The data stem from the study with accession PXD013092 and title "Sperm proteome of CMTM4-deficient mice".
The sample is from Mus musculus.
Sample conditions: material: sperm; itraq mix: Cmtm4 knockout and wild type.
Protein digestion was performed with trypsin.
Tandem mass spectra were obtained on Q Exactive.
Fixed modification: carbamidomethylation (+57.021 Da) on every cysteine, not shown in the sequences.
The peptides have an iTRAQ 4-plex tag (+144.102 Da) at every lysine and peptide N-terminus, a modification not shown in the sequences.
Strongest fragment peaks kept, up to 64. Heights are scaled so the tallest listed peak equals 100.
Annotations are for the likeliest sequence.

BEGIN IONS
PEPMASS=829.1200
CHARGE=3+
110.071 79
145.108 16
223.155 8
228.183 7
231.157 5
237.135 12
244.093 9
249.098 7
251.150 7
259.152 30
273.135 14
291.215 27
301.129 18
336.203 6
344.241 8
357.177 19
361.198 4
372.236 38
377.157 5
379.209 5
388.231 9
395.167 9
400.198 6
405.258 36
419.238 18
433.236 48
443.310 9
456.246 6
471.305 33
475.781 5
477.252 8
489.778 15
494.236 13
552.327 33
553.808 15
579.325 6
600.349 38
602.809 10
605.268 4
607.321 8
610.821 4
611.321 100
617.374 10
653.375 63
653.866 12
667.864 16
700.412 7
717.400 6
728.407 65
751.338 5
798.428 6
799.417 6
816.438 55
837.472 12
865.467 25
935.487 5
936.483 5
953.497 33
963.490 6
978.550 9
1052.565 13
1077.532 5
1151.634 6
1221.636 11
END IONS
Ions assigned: 110.071: imm. H; 145.108: whole tag; 223.155: HI-CO internal; 231.157: a1; 237.135: VH internal; 244.093: QD internal; 251.150: HI internal; 259.152: b1; 273.135: HY-CO internal; 291.215: y1; 301.129: HY internal; 336.203: VVH internal; 344.241: a2; 357.177: VEQ internal; 372.236: b2; 377.157: EQH-H2O internal; 379.209: QHI internal; 388.231: y2-NH3; 395.167: EQH internal; 400.198: VHY internal; 405.258: y2; 433.236: b6 2+; 443.310: a3; 456.246: QDIV internal; 471.305: b3; 477.252: y6 2+; 489.778: b7 2+; 494.236: VEQH internal; 552.327: y3; 553.808: b8 2+; 600.349: b4; 602.809: b9-NH3 2+; 611.321: b9 2+; 653.375: y4; 667.864: b10 2+; 700.412: a5; 717.400: b11 2+; 728.407: b5; 798.428: y5-H2O; 799.417: y5-NH3; 816.438: y5; 837.472: a6; 865.467: b6; 935.487: y6-H2O; 936.483: y6-H2O isotope; 953.497: y6; 978.550: b7; 1052.565: y7; 1151.634: y8; 1221.636: b9
Rank 1: NLVEQHIQDIVVHYTFNK
Assignment confidence: 99%
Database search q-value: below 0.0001
Protein: Dolichyl-diphosphooligosaccharide--protein glycosyltransferase subunit 1 (Rpn1, Q91YQ5)
Location: 416-433
Organism: Mus musculus
Order not fixed by the main ion series: none